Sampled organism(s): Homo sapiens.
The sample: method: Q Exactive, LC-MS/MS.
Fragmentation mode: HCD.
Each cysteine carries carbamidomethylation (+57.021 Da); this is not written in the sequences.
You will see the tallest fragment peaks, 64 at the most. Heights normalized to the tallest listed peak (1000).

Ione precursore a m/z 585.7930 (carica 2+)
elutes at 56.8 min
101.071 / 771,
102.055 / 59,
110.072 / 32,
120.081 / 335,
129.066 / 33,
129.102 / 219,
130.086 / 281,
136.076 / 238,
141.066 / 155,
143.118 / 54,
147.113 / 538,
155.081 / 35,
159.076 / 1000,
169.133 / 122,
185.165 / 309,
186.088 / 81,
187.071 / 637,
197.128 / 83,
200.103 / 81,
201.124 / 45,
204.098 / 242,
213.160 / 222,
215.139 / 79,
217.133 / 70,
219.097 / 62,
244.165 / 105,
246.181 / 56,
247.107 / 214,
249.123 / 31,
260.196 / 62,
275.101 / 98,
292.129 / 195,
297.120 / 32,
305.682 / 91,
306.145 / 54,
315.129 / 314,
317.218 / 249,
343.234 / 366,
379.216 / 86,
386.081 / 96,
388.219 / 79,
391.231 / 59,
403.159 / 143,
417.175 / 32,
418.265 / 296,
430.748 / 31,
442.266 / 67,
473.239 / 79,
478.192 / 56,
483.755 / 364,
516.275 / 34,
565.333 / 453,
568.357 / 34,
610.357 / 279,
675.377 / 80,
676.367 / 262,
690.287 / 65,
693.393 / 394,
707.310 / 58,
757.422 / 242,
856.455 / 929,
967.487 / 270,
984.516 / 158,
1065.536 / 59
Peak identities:
m/z 159.076: a2
m/z 856.455: y7
m/z 101.071: immonium Q
m/z 187.071: b2
m/z 147.113: y1
m/z 565.333: y5
m/z 693.393: y6
m/z 483.755: y8-H2O(2+)
m/z 120.081: immonium F
m/z 315.129: b3
m/z 418.265: y4
m/z 130.086: y1-NH3
m/z 967.487: y8-NH3
m/z 676.367: y6-NH3
m/z 317.218: y3
m/z 136.076: immonium Y
m/z 129.102: y1-H2O
m/z 292.129: int(QY)
m/z 984.516: y8
m/z 200.103: int(AQ)
m/z 675.377: y6-H2O
m/z 260.196: y2
m/z 478.192: b4
m/z 306.145: int(FTG)
m/z 297.120: b3-H2O
m/z 249.123: int(FT)
Peptide call: DAQYQFTGIK (very high, 99%)
Chemical formula: C53H79N13O17
Precursor error: -0.2 ppm
Share of listed intensity explained: 67%
Protein's organism: Homo sapiens